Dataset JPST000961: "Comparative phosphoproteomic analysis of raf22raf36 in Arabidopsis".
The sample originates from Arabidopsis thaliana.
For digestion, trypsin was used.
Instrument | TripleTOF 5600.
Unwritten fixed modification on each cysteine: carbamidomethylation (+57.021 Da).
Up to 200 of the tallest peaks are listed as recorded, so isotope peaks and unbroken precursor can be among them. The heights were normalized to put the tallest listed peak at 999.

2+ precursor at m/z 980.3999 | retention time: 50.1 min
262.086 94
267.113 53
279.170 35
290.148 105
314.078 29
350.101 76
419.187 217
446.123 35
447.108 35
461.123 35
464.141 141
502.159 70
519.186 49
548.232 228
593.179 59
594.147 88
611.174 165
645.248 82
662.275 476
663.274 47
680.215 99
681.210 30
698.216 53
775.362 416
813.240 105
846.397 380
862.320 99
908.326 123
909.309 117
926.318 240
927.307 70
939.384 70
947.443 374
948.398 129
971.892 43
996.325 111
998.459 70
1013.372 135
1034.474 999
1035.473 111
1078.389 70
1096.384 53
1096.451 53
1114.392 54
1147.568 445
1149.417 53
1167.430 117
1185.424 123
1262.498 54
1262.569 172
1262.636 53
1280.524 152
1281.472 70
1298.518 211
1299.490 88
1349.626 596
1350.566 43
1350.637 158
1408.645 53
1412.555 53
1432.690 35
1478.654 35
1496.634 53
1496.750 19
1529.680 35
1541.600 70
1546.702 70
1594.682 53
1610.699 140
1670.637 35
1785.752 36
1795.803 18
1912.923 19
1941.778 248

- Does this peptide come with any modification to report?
  Yes: oxidation on M3 and oxidation on M5.

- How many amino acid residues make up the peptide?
  Its length is 17 residues.

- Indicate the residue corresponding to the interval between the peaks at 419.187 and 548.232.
  Difference 129.045, in line with glutamate (E) (residue mass 129.043).

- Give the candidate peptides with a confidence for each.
  - DSM[+15.9949]NM[+15.9949]SDLSTALNEEDR (confidence 99%)

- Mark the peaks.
  262.086 → internal-M[+15.9949]N
290.148 → y_2
350.101 → b_3
419.187 → y_3
464.141 → b_4
548.232 → y_4
593.179 → b_5-18
594.147 → b_5-17
611.174 → b_5
645.248 → y_5-17
662.275 → y_5
663.274 → y_5 isotope
680.215 → b_6-18
698.216 → b_6
775.362 → y_6
813.240 → b_7
846.397 → y_7
862.320 → b_8-64
908.326 → b_8-18
909.309 → b_8-17
926.318 → b_8
947.443 → y_8
948.398 → p-64^2
971.892 → p-17^2
996.325 → b_9-17
1013.372 → b_9
1034.474 → y_9
1035.473 → y_9 isotope
1096.384 → b_10-18
1114.392 → b_10
1147.568 → y_10
1167.430 → b_11-18
1185.424 → b_11
1262.569 → y_11
1280.524 → b_12-18
1281.472 → b_12-17
1298.518 → b_12
1349.626 → y_12
1350.637 → y_12 isotope
1412.555 → b_13
1478.654 → y_13-18
1496.634 → y_13
1541.600 → b_14
1546.702 → y_14-64
1610.699 → y_14
1670.637 → b_15

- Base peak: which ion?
  m/z 1034.474, ion y_9, the last 9 residues (STALNEEDR), charge 1+.

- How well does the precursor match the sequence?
  The theoretical value, m/z 980.3990, yields a relative error of +1.0 ppm.

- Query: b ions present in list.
  b3, b4, b5, b6, b7, b8, b9, b10, b11, b12, b13, b14 and b15.